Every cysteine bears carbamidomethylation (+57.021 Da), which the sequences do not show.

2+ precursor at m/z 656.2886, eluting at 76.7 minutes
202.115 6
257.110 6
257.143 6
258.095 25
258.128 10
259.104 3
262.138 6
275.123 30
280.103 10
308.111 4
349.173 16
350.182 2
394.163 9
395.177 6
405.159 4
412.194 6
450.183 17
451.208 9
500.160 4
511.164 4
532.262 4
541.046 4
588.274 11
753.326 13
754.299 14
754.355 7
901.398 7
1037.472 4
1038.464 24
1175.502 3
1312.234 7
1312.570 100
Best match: HHHFPCFSDK
Estimated confidence: 70%
Next best: none
Measured neutral mass: 1310.563 Da
Assigned peaks: [(257.11, "b2-H2O+"), (262.14, "y2+"), (275.12, "b2+"), (349.17, "y3+"), (753.33, "y6+")]

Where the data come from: The study asks how abscisic acid signalling through protein phosphorylation changes during after-ripening, when barley seed dormancy is lost. Phosphoproteomes of embryos from barley grains were compared. Sample conditions: organism: Hordeum vulgare; material: seed embryo; extract: phosphopeptide enrichment (HAMMOC). For digestion, trypsin was used. Spectra from TripleTOF 5600.